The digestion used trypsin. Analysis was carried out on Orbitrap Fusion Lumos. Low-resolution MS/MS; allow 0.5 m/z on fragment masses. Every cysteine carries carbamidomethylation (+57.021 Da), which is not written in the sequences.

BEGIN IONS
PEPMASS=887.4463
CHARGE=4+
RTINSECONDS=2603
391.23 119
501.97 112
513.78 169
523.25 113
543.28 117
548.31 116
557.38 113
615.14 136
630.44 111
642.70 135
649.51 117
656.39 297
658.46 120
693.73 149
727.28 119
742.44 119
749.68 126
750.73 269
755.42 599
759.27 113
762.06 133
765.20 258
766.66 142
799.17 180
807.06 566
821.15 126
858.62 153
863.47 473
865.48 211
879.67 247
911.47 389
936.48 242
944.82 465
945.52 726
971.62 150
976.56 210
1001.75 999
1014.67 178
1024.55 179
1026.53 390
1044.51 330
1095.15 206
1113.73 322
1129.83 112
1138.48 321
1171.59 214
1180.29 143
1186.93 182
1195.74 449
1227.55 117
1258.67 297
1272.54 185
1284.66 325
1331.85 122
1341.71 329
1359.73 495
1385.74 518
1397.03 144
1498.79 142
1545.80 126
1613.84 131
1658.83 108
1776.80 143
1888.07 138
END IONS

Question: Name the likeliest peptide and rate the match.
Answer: {"AREGELVMGTIDSWLIYNLTGNHITDVTNASR": 0.98}

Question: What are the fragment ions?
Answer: 543.28 (b5), 548.31 (y5), 557.38 (y10++), 630.44 (y17+++ or y6-NH3), 656.39 (b6), 755.42 (b7), 759.27 (y20+++), 807.06 (y15++), 863.47 (y8), 879.67 (y16-H2O++), 944.82 (y17++), 976.56 (y9), 1001.75 (y18++), 1026.53 (b10-H2O), 1044.51 (b10), 1113.73 (y10), 1138.48 (y20++), 1195.74 (y21++), 1227.55 (y11), 1272.54 (b12), 1284.66 (y12), 1341.71 (b13-H2O), 1359.73 (b13), 1385.74 (y13), 1397.03 (y25++), 1498.79 (y14), 1545.80 (b14), 1658.83 (b15)

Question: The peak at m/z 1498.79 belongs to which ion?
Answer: Ion: y14. m/z: 1498.79. Corresponds to the last 14 residues (LTGNHITDVTNASR), charge 1+.